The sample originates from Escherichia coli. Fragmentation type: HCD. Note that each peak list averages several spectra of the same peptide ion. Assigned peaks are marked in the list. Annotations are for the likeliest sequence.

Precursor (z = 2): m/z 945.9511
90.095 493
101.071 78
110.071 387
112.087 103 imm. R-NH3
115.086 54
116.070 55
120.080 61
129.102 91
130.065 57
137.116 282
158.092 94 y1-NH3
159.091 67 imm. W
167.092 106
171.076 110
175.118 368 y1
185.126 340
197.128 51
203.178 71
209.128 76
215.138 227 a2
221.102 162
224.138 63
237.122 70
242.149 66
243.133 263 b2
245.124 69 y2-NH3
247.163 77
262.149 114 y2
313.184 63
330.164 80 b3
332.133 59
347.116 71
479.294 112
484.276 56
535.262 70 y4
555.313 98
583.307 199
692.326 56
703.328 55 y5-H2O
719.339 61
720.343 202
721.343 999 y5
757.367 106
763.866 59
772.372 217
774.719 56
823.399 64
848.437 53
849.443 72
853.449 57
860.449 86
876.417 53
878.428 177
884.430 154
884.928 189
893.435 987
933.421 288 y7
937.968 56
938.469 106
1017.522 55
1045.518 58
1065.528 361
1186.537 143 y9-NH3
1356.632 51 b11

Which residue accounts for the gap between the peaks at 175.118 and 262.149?
They sit 87.031 apart, and that matches serine (S) (residue mass 87.032).

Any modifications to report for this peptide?
Yes. The peptide carries the following: carbamidomethylation on M4 and carbamidomethylation on C12.

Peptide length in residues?
15 residues long.

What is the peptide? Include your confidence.
IESM[Carbamidomethyl]VANRPDWC[Carbamidomethyl]ISR
Conf.: near certain
Could also be: n/a

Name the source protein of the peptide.
Isoleucine--tRNA ligase (ileS, P00956), residues 452 to 466.

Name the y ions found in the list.
y1, y2, y4, y5 and y7.